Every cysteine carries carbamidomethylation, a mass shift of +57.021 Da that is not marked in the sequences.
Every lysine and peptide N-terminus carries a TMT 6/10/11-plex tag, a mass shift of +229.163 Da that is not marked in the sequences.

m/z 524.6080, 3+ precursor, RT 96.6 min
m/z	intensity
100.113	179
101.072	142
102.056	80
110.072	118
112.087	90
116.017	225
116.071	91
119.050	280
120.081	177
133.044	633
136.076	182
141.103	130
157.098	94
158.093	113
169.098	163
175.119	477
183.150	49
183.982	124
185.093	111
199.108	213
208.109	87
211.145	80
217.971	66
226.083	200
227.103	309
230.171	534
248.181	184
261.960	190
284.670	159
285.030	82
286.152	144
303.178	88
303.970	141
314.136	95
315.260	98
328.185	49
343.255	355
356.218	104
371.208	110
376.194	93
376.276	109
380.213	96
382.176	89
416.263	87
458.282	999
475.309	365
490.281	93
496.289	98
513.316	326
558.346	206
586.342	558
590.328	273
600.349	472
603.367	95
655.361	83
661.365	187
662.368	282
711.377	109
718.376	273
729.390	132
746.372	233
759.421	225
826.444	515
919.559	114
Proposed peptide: LDQCPESPLQR
Chance of being right: 99%
Theoretical neutral mass: 1570.7976 Da; Share of listed intensity explained: 53%; Cleavages seen: 10 of 10; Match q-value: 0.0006; Observed mass: 1570.802 Da; Order not shown by the fragments: none
Fragment annotation:
100.113	179	?
101.072	142	Q immonium
102.056	80	E immonium
110.072	118	?
112.087	90	R-NH3 immonium
116.017	225	?
116.071	91	?
119.050	280	?
120.081	177	?
133.044	633	C(cam) immonium
136.076	182	?
141.103	130	?
157.098	94	?
158.093	113	y1-NH3
169.098	163	?
175.119	477	y1
183.150	49	?
183.982	124	?
185.093	111	?
199.108	213	?
208.109	87	?
211.145	80	?
217.971	66	?
226.083	200	?
227.103	309	?
230.171	534	tag ion
248.181	184	?
261.960	190	?
284.670	159	?
285.030	82	?
286.152	144	y2-NH3
303.178	88	y2
303.970	141	?
314.136	95	int PES
315.260	98	a1
328.185	49	?
343.255	355	b1
356.218	104	?
371.208	110	?
376.194	93	?
376.276	109	?
380.213	96	?
382.176	89	?
416.263	87	y3
458.282	999	b2
475.309	365	?
490.281	93	?
496.289	98	y4-NH3
513.316	326	y4
558.346	206	a3
586.342	558	b3
590.328	273	?
600.349	472	y5
603.367	95	?
655.361	83	?
661.365	187	?
662.368	282	?
711.377	109	y6-H2O
718.376	273	a4
729.390	132	y6
746.372	233	b4
759.421	225	?
826.444	515	y7
919.559	114	?

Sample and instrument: The protease used was trypsin. The spectra were recorded on Q Exactive HF.